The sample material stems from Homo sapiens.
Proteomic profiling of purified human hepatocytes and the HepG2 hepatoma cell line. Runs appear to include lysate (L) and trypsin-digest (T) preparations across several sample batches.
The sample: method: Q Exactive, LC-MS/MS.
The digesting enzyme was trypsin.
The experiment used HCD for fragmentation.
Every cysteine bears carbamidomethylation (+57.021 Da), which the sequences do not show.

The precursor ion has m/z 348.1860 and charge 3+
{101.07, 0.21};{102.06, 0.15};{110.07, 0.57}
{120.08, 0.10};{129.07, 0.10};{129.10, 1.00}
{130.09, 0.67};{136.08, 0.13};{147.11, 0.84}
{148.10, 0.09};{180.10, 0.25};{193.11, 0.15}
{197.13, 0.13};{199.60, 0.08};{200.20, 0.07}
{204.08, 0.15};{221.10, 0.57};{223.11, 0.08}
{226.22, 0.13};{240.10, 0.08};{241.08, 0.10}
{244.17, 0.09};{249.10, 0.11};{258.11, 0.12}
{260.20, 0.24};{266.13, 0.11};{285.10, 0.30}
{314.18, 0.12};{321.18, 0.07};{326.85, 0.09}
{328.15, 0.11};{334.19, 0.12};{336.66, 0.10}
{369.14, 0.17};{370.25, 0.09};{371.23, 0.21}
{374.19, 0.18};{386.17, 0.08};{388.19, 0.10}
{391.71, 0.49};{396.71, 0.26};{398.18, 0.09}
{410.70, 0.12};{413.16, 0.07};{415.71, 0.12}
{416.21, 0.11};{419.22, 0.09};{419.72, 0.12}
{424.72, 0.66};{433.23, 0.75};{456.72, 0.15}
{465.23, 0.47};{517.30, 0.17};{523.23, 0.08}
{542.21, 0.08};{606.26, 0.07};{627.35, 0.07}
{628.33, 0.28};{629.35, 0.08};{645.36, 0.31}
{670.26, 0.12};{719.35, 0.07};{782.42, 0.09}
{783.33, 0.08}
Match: LM(+15.99)HQEQLK
Conf.: 99%
Modified residues: oxidation on M2
Chemical formula: C44H75N13O14S
Mass error: +8.1 ppm
Share of listed intensity explained: 60%
Observed mass: 1041.536 Da
Stretches of unproven order: none
Fragment ions:
- Q immonium, 101.07
- E immonium, 102.06
- H immonium, 110.07
- y1-H2O, 129.10
- y1-NH3, 130.09
- y1, 147.11
- b2-CH4SO, 197.13
- b3++, 199.60
- y2, 260.20
- y5-H2O++, 314.18
- prec-CH4SO+++, 326.85
- b5++, 328.15
- b3-CH4SO, 334.19
- y3-H2O, 370.25
- y3-NH3, 371.23
- y6++, 391.71
- b3, 398.18
- int(M(+15.99)HQ), 413.16
- y7-CH4SO++, 433.23
- y7-NH3++, 456.72
- y7++, 465.23
- y4, 517.30
- int(HQEQ), 523.23
- int(M(+15.99)HQE), 542.21
- y5-H2O, 627.35
- y5-NH3, 628.33
- y5, 645.36
- b6-CH4SO, 719.35
- y6, 782.42